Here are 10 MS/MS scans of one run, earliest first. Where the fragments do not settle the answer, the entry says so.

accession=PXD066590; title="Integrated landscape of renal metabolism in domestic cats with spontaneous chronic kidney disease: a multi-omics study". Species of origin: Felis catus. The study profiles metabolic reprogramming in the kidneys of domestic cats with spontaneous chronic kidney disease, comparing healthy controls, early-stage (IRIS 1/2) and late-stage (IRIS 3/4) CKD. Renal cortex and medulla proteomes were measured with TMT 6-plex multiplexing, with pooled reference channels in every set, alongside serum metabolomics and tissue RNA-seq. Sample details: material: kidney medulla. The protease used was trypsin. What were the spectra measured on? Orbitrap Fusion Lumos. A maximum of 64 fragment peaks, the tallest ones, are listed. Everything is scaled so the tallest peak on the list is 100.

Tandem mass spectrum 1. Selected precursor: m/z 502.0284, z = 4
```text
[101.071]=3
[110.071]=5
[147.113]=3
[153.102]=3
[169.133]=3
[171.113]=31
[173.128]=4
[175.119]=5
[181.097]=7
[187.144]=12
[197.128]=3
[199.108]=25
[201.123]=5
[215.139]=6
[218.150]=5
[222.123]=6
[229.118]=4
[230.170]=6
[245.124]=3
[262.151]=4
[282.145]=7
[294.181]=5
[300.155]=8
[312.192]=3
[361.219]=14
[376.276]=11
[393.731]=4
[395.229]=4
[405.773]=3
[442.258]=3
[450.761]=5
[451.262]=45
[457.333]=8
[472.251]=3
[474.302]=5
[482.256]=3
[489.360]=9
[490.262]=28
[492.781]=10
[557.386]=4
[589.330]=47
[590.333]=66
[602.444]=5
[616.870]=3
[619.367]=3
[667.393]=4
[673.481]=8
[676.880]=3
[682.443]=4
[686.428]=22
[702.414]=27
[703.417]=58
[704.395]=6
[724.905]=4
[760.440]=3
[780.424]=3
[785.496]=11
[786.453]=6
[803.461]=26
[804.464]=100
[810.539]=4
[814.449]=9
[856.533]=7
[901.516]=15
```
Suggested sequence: unidentified
Precursor neutral mass: 2004.084 Da

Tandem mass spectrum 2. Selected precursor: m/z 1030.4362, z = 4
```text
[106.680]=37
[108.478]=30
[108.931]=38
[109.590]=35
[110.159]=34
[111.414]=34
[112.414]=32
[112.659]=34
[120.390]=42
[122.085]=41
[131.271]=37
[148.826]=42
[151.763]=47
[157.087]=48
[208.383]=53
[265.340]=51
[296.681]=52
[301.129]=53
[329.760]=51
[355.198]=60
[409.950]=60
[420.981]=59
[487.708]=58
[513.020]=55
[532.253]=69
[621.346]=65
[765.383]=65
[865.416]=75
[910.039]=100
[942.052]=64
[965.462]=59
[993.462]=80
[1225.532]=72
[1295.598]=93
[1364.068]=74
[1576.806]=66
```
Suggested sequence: (tmt)-YIDEDQC(cam)AAPPPDHPC(cam)DSPC(cam)C(cam)GHGNC(cam)IDGISAFR selected as M+1 [60%]
Precursor neutral mass: 4117.716 Da (M+1 peak)
Annotated peaks: 621.346 b3, 765.383 y7, 865.416 b5, 993.462 b6, 1295.598 b9

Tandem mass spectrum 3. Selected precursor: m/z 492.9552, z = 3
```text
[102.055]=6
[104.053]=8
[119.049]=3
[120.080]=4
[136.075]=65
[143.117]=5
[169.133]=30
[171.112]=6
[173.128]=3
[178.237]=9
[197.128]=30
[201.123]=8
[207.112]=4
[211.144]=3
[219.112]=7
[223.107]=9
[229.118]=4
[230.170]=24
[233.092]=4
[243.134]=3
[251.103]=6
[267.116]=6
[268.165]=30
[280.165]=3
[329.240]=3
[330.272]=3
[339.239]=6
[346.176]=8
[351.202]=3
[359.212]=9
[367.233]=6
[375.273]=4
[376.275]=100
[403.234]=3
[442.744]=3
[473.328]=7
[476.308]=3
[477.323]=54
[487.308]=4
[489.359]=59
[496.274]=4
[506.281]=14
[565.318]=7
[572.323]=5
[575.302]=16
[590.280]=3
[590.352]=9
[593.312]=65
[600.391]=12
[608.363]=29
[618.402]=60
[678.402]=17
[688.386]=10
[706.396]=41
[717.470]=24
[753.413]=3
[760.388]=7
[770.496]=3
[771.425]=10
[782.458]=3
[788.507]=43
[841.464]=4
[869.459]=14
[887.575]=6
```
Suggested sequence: YSLEPVAVELK(tmt) [99%]
Chemical formula: C66[13C]4H114N13[15N]O20 | Share of listed intensity explained: 59% | Cleavages seen: 7 of 10 | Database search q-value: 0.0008 | From protein: Phosphoglycerate kinase (PGK1, A0ABI7VS88) | Precursor neutral mass: 1475.844 Da
Annotated peaks: 102.055 immonium E, 136.075 immonium Y, 143.117 int(VA-CO), 169.133 int(PV-CO), 171.112 int(VA), 173.128 int(SL-CO), 197.128 int(PV), 201.123 int(SL), 223.107 a2, 229.118 int(VE), 230.170 whole tag, 233.092 b2-H2O, 243.134 int(LE), 251.103 b2, 268.165 int(PVA), 346.176 b3-H2O, 367.233 int(PVAV), 376.275 y1, 489.359 y2, 496.274 int(PVAVE), 590.280 b5, 600.391 y3-H2O, 618.402 y3, 717.470 y4, 760.388 b7, 770.496 y5-H2O, 788.507 y5, 887.575 y6

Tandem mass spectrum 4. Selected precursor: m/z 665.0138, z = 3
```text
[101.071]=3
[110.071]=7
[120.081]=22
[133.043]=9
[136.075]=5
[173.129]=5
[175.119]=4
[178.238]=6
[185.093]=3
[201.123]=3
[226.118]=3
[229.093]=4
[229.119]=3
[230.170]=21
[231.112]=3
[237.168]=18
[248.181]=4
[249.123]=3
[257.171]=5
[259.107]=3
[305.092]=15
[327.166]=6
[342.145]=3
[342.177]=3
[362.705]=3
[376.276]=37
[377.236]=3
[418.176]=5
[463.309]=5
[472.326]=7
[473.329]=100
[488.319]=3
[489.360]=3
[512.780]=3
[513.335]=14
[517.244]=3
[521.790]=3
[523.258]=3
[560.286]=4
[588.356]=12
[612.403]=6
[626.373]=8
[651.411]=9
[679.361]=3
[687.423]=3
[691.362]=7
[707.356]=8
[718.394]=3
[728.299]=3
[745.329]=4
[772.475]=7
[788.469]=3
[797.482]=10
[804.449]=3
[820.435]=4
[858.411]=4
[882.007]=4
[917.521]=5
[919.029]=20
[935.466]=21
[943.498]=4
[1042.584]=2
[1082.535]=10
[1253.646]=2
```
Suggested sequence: SGC(cam)IVNNLAEFTVDPK(tmt) [99%]
Chemical formula: C84[13C]4H142N21[15N]O28S | Share of listed intensity explained: 55% | Cleavages seen: 10 of 15 | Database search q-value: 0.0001 | From protein: Calponin-homology (CH) domain-containing protein (FLNB, A0ABI7YC43) | Precursor neutral mass: 1992.020 Da
Annotated peaks: 120.081 immonium F, 133.043 immonium C(cam), 173.129 int(TV-CO), 201.123 int(TV), 229.093 int(NN), 230.170 whole tag, 231.112 int(FT-H2O), 237.168 y2++, 249.123 int(FT), 305.092 b3, 342.177 int(NNL), 376.276 y1, 418.176 b4, 473.329 y2, 517.244 b5, 588.356 y3, 687.423 y4, 728.299 b7-NH3, 745.329 b7, 788.469 y5, 858.411 b8, 917.521 y6-H2O

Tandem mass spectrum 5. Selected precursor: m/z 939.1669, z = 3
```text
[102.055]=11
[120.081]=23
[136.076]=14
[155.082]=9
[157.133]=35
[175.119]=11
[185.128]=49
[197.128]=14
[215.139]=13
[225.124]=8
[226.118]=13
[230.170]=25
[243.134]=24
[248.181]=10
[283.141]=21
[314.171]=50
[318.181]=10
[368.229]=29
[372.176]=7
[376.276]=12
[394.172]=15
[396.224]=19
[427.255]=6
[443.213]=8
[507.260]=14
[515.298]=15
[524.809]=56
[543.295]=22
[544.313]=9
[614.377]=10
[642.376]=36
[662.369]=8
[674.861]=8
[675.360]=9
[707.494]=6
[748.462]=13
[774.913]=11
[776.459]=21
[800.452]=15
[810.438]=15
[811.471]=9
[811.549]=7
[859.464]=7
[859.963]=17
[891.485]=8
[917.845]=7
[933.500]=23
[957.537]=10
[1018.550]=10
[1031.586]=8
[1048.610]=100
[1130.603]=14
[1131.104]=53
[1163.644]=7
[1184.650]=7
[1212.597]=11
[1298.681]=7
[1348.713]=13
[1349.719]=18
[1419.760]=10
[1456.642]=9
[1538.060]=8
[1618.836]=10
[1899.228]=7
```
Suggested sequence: ALELEPGAGLFVAQAGGADPSK(tmt)FQGR [90%]
Chemical formula: C123[13C]4H200N33[15N]O38 | Share of listed intensity explained: 59% | Cleavages seen: 11 of 25 | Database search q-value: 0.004 | From protein: Thrombospondin-like N-terminal domain-containing protein (COL18A1, A0ABI7ZPG2) | Precursor neutral mass: 2814.479 Da
Annotated peaks: 102.055 immonium E, 120.081 immonium F, 155.082 int(PG), 157.133 a2, 175.119 y1, 185.128 b2, 215.139 int(LE-CO), 225.124 int(LE-H2O), 226.118 int(PGA), 230.170 whole tag, 243.134 int(LE), 283.141 int(PGAG), 314.171 b3, 318.181 int(GLF), 372.176 int(ELE), 396.224 int(PGAGL), 427.255 b4, 524.809 y7++, 543.295 int(PGAGLF), 674.861 y11++, 675.360 y11++ M+1, 859.464 y15++, 933.500 precursor-NH3+++, 1031.586 y7-NH3, 1048.610 y7, 1130.603 y21++, 1163.644 y8, 1348.713 y11, 1349.719 y11 M+1, 1419.760 y12, 1618.836 y14

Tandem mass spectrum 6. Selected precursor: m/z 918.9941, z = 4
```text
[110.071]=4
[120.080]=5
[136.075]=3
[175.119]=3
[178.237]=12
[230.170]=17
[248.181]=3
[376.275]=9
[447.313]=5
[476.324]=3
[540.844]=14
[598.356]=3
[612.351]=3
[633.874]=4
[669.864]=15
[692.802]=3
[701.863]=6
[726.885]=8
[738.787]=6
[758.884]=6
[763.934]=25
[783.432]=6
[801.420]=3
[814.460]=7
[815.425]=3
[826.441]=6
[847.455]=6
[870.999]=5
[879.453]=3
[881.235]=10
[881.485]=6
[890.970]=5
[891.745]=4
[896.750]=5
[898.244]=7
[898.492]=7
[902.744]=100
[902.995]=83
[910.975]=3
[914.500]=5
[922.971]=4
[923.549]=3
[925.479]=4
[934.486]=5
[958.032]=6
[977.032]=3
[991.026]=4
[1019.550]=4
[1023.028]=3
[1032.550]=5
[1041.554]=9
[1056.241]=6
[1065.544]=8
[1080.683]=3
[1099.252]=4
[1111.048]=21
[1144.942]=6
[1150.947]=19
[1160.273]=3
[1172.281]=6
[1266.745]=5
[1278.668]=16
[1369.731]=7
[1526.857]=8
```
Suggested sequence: (tmt)-M(ox)EAVLRENVDNLQSSLTPYADEFK(tmt)AK(tmt) selected as M+1 [99%]
Chemical formula: C153[13C]12H266N37[15N]3O51S | Share of listed intensity explained: 58% | Cleavages seen: 16 of 25 | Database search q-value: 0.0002 | From protein: Apolipoprotein A-IV (APOA4, M3W955) | Precursor neutral mass: 3671.947 Da (M+1 peak)
Annotated peaks: 120.080 immonium F, 136.075 immonium Y, 230.170 whole tag, 376.275 y1, 447.313 y2, 476.324 y4++, 540.844 y5++, 598.356 y6++, 612.351 b4-CH4SO, 633.874 y7++, 701.863 b10++, 758.884 b11++, 763.934 y9++, 814.460 y10++, 815.425 b12++, 870.999 y11++, 879.453 b13++, 902.744 precursor-CH4SO++++, 902.995 precursor-CH4SO++++ M+1, 922.971 b14++, 958.032 y13++, 1023.028 b16++, 1056.241 y24+++, 1080.683 y5, 1099.252 y25+++, 1266.745 y7, 1526.857 y9

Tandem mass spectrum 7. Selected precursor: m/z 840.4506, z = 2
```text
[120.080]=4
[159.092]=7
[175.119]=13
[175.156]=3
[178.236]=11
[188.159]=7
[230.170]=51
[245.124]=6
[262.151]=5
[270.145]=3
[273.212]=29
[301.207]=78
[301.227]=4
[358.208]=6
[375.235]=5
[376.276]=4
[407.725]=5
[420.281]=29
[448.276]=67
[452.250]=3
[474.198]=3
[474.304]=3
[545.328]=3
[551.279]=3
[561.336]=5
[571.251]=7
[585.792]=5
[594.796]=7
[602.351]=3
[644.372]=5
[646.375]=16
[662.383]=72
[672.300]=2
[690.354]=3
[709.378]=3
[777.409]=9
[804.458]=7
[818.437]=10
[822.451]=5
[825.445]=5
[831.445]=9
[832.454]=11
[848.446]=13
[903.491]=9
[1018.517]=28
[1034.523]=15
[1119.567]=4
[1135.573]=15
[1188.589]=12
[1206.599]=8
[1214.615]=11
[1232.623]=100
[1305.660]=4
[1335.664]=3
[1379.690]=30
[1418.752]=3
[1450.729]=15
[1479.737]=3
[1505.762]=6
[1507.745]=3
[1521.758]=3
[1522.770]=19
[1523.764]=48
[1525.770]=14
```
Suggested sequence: (tmt)-AFPTWADTSVLSR [75%]
Precursor neutral mass: 1678.887 Da
Annotated peaks: 120.080 immonium F, 159.092 immonium W, 175.119 y1, 230.170 whole tag, 245.124 y2-NH3, 262.151 y2, 273.212 a1, 301.207 b1, 358.208 y3-NH3, 375.235 y3, 420.281 a2, 448.276 b2, 474.198 int(TWAD), 474.304 y4, 545.328 b3, 561.336 y5, 571.251 int(PTWAD), 644.372 y6-H2O, 646.375 b4, 662.383 y6, 672.300 int(PTWADT), 690.354 y12++, 777.409 y7, 804.458 a5, 831.445 precursor-H2O++, 832.454 b5, 848.446 y8, 903.491 b6, 1018.517 b7, 1034.523 y9, 1119.567 b8, 1135.573 y10, 1188.589 b9-H2O, 1206.599 b9, 1214.615 y11-H2O, 1232.623 y11, 1305.660 b10, 1379.690 y12, 1418.752 b11

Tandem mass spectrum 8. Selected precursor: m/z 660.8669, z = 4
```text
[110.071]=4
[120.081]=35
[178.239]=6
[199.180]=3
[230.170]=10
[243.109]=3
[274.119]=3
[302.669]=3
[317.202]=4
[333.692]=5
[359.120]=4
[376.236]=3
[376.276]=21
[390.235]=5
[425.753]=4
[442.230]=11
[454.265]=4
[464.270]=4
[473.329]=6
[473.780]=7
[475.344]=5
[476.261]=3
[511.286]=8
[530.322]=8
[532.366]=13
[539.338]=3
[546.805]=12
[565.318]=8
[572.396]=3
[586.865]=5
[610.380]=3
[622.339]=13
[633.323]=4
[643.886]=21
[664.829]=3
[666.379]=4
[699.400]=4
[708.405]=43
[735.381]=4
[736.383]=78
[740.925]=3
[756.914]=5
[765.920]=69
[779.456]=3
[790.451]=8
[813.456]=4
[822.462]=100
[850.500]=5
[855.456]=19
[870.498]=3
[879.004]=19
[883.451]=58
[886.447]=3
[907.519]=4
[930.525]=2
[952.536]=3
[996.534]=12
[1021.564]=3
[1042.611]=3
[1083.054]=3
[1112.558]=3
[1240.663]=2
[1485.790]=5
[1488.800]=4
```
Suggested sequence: (tmt)-SFTGNFIIDENILREEGVK(tmt) selected as M+1 [99%]
Chemical formula: C113[13C]8H193N27[15N]2O36 | Share of listed intensity explained: 80% | Cleavages seen: 17 of 18 | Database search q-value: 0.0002 | From protein: Hydroxysteroid dehydrogenase-like protein 2 (HSDL2, A0ABI7WWQ2) | Precursor neutral mass: 2639.438 Da (M+1 peak)
Annotated peaks: 120.081 immonium F, 230.170 whole tag, 317.202 b1, 359.120 int(DEN), 376.276 y1, 464.270 b2, 473.780 y6++, 475.344 y2, 530.322 y7++, 532.366 y3, 565.318 b3, 586.865 y8++, 622.339 b4, 643.886 y9++, 699.400 y10-H2O++, 708.405 y10++, 736.383 b5, 756.914 y11-H2O++, 765.920 y11++, 790.451 y5, 813.456 y12-H2O++, 822.462 y12++, 855.456 a6, 870.498 y13-NH3++, 879.004 y13++, 883.451 b6, 952.536 y14++, 996.534 b7, 1042.611 y7-NH3, 1083.054 b17++

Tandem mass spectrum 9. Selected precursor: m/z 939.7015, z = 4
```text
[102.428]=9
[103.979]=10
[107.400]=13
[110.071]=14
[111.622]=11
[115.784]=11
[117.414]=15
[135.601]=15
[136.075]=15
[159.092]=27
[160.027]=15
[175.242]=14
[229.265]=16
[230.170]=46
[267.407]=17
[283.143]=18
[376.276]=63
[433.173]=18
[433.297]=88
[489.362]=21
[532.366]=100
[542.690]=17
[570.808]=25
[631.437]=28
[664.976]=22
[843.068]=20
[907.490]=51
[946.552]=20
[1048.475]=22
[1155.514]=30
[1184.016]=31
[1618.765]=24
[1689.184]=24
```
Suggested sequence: (tmt)-GGAFEGTMNGPFGHGYGEGAGEGIDDVEWVVGK(tmt) selected as M+1 [60%]
Precursor neutral mass: 3754.777 Da (M+1 peak)
Annotated peaks: 110.071 immonium H, 136.075 immonium Y, 159.092 immonium W, 230.170 whole tag, 376.276 y1, 433.297 y2, 532.366 y3, 631.437 y4, 946.552 y6, 1155.514 b22++, 1184.016 b23++

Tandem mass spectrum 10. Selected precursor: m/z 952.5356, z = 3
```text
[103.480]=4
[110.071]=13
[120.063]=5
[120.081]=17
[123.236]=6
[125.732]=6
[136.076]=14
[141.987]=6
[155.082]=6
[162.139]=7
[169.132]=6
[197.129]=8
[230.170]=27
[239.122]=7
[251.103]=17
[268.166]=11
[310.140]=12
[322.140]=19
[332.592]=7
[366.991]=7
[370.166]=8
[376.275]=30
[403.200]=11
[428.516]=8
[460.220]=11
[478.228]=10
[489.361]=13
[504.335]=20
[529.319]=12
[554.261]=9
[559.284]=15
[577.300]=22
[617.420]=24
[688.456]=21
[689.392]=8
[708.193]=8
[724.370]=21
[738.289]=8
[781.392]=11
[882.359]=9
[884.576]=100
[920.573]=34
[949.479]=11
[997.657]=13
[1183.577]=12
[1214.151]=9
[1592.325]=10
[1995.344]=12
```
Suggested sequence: SYAVVGVPPDIMGIGPAYAIPVALQK(tmt) [80%]; else SYAVGVVPPDIMGIGPAYAIPVALQK(tmt) [10%]
The order of two neighbouring residues is in doubt.
Precursor neutral mass: 2854.585 Da
Annotated peaks (first sequence): 136.076 immonium Y, 155.082 int(GP), 169.132 int(VP-CO), 197.129 int(VP), 230.170 whole tag, 251.103 b2, 268.166 int(IGP), 310.140 int(PPD), 322.140 b3, 376.275 y1, 403.200 b4-H2O, 504.335 y2, 554.261 int(PPDIM), 559.284 b6-H2O, 577.300 b6, 617.420 y3, 688.456 y4, 884.576 y6, 997.657 y7